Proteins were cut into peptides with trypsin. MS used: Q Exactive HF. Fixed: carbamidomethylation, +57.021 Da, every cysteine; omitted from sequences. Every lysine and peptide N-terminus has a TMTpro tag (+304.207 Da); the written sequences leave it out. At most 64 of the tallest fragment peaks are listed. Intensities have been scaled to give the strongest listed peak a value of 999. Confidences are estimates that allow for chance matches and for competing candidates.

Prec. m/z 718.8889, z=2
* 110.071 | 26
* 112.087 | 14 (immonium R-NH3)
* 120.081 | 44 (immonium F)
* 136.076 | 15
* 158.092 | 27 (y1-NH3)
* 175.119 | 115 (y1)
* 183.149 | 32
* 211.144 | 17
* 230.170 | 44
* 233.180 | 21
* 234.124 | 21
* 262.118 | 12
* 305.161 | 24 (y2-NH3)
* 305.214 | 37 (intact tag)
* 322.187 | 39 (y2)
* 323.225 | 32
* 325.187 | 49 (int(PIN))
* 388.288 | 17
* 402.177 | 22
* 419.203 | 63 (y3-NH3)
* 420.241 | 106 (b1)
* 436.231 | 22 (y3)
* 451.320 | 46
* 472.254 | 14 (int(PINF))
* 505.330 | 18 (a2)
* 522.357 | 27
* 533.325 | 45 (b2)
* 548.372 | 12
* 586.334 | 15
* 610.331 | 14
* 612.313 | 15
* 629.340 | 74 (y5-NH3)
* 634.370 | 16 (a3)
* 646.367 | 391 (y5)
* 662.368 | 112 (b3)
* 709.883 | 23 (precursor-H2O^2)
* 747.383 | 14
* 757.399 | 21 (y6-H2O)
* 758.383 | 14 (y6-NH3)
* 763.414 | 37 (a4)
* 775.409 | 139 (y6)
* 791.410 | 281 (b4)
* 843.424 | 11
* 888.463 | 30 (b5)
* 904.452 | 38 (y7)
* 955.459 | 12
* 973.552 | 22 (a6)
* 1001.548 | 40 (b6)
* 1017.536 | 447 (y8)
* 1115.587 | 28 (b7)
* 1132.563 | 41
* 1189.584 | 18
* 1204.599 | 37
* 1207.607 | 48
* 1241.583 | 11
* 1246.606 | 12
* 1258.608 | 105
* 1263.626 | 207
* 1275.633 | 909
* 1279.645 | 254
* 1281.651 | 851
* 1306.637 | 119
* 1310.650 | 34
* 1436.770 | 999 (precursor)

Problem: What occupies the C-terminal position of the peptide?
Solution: Arginine, symbol R.

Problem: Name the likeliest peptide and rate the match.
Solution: {"DLEEPINFR": "near certain"}

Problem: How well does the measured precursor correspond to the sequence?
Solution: A theoretical m/z of 718.8889 puts the error at 0.0 ppm.

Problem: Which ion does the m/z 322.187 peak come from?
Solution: The peak at m/z 322.187 comes from y2, that is, the last 2 residues (FR), charge 1+.